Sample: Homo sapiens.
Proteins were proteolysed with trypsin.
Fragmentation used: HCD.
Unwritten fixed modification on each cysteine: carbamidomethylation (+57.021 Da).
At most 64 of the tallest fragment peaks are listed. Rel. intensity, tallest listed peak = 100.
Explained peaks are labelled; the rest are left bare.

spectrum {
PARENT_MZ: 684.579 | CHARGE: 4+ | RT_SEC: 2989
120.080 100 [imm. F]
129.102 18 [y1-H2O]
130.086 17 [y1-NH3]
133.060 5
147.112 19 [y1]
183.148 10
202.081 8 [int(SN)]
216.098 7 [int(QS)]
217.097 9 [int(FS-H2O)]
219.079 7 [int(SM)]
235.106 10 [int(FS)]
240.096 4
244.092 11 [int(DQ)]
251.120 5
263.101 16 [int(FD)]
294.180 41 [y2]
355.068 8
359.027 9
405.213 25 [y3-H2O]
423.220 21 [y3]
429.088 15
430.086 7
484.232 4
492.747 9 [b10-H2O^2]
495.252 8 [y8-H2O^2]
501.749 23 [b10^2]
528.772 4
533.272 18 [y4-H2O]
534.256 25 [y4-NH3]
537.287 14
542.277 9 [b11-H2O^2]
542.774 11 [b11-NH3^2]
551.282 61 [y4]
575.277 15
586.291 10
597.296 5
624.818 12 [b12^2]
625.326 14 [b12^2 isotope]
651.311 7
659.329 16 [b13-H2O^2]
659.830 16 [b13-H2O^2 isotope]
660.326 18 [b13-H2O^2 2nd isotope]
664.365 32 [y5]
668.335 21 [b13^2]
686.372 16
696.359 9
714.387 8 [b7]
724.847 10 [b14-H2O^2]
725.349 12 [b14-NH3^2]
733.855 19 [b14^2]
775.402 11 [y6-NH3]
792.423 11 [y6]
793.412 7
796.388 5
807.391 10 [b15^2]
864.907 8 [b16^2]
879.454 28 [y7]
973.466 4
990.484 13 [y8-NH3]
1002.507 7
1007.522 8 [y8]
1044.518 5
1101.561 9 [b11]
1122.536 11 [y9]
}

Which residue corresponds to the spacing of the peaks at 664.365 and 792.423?
A residue mass of 128.059, that of glutamine (Q), matches the observed gap of 128.058.

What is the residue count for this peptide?
The peptide has 24 residues.

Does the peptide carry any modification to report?
No.

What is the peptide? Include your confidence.
KRAEGTASSNVFSMFDQSQIQEFK
Conf.: very high

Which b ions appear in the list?
b7, b10, b11, b12, b13, b14, b15 and b16.

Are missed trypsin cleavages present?
Yes, 2; the enzyme did not cut after K1 and R2.